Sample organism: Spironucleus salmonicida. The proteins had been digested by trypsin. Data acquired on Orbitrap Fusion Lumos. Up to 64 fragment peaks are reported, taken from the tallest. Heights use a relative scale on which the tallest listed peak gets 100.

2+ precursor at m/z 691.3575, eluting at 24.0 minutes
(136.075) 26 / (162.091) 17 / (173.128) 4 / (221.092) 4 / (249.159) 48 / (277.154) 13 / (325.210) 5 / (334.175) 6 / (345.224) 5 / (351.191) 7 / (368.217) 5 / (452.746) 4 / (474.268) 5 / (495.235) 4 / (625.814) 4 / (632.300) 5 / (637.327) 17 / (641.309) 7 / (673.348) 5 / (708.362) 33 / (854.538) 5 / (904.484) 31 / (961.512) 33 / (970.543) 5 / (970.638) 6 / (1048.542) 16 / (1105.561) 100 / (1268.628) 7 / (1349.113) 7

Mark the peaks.
immonium Y 136.075 | int. YG 221.092 | a2 249.159 | b2 277.154 | b3 334.175 | y3 345.224 | y8++ 452.746 | y4 474.268 | y12-H2O++ 625.814 | y5 637.327 | y6 708.362 | y8 904.484 | y9 961.512 | y10 1048.542 | y11 1105.561 | y12 1268.628

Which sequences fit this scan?
- IYGSGPVAYEGIR [high, 99%]